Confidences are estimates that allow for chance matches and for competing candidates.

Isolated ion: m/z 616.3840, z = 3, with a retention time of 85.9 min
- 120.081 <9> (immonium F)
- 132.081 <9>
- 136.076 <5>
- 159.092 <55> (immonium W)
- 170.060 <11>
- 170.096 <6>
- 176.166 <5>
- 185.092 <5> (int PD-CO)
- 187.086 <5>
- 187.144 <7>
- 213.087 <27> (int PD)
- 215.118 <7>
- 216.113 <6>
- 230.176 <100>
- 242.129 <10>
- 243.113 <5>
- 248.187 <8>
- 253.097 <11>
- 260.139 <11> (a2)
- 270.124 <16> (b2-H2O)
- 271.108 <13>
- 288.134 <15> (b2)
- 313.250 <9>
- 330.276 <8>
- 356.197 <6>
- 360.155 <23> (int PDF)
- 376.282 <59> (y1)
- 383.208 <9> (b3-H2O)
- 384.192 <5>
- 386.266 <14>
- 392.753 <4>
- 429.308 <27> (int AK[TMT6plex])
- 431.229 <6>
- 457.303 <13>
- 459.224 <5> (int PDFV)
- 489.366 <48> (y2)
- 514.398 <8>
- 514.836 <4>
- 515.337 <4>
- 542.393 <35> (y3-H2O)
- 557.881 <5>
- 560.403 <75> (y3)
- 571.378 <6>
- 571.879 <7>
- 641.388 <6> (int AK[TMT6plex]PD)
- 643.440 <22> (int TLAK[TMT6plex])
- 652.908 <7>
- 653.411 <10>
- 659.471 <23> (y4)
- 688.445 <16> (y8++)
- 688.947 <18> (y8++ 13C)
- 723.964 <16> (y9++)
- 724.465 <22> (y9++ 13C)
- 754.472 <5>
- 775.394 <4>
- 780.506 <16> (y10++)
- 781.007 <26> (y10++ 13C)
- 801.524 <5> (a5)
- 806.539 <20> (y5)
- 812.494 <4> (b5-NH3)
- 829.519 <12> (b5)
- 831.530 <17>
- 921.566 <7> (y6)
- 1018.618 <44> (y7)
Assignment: WTLAK[TMT6plex]PDFVALK[TMT6plex] (0.99)
Theoretical neutral mass: 1846.1122 Da; Explained intensity: 66%; From protein: Trehalose-6-phosphate hydrolase (treC, P28904); Organism: Escherichia coli; Residues the ladder does not order: W1-T2

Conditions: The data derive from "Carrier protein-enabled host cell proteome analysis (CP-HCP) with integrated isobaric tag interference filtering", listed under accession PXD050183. Source species: Escherichia coli. Sample conditions: strain: DH5-alpha; material: cell lysate digest; medium: LB broth. Enzyme: trypsin. Instrument = Orbitrap Fusion; fragmentation = HCD.